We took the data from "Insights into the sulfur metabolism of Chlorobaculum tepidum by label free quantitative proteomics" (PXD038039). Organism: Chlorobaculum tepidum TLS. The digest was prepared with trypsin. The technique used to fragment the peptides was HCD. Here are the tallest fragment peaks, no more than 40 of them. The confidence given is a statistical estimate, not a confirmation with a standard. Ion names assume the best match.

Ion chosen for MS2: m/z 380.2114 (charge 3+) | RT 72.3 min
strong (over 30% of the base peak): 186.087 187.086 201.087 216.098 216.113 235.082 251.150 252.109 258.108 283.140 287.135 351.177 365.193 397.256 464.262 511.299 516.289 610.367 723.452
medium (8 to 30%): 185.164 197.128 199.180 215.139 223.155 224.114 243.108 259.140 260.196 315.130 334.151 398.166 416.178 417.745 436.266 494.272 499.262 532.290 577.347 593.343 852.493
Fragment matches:
260.196: y2 +LK
397.256: y3 +H
511.299: y4 +N
610.367: y5 +V
723.452: y6 +I
852.493: y7 +E
216.098: b3 +TGG
287.135: b4 +A
416.178: b5 +E
494.272: y4-NH3
593.343: y5-NH3
417.745: y7-H2O 2+
398.166: b5-H2O
259.140: a4
186.087: internal GGA
258.108: internal GAE
315.130: internal GGAE
351.177: internal VNH
365.193: internal NHL
464.262: internal IVNH
Rank 1: TGGAEIVNHLK 0.99
Modifications: none
Elemental formula: C49H83N15O16
Explained intensity: 53%
Protein match: Malate dehydrogenase (mdh, P80039)
Species: Chlorobaculum tepidum
Order not fixed by the main ion series: T1-G3, L10-K11